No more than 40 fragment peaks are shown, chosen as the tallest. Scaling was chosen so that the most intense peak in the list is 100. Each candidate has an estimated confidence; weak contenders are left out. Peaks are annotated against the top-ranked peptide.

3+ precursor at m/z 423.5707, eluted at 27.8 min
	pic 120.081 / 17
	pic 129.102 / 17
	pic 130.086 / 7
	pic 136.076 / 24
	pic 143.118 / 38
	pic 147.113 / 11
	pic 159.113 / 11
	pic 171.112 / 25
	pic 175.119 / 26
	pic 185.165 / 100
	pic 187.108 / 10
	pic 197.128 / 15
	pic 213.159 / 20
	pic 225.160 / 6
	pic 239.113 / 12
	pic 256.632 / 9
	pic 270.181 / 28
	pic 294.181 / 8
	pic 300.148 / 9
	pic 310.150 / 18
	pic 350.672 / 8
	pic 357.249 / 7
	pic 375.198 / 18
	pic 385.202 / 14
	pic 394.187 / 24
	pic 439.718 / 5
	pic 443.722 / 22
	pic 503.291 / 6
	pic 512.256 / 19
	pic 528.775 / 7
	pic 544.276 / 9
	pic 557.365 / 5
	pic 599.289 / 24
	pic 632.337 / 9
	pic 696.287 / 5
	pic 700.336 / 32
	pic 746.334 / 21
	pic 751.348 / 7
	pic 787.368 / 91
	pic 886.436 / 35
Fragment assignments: y1 = 175.12, y3 = 375.20, y4 = 512.26, y4^2+ = 256.63, y5 = 599.29, y5^2+ = 300.15, y6 = 700.34, y6^2+ = 350.67, y7 = 787.37, y7^2+ = 394.19, y8 = 886.44, y8^2+ = 443.72, y10^2+ = 528.78, b2 = 213.16, b3 = 270.18, a2 = 185.17, int GL-28 = 143.12, int VS-28 = 159.11, int GL = 171.11, int VS = 187.11
Best candidate: LVGLVSTSHAER [99%]
Mods: none | Monoisotopic mass: 1267.6884 Da | Cleavages seen: 9 of 11 | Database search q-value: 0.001 | Protein: Dolichyl-diphosphooligosaccharide--protein glycosyltransferase subunit 1 (OST1, P41543) | Position in protein: 307-318 | Organism: Saccharomyces cerevisiae | Neutral mass: 1267.690 Da | Termini: one end was not made by the enzyme

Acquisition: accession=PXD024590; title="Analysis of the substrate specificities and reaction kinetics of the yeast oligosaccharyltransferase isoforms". The material is from Saccharomyces cerevisiae. Recorded for this sample: strain: BY4742 derivative; material: purified oligosaccharyltransferase complex; genotype: OST3 complex only (ost6 deletion, OST3 overexpression, OST4-1D4 tag); extract: tryptic peptides, EndoH deglycosylated. Protease used: trypsin. MS2 spectra: HCD, acquired on Q Exactive.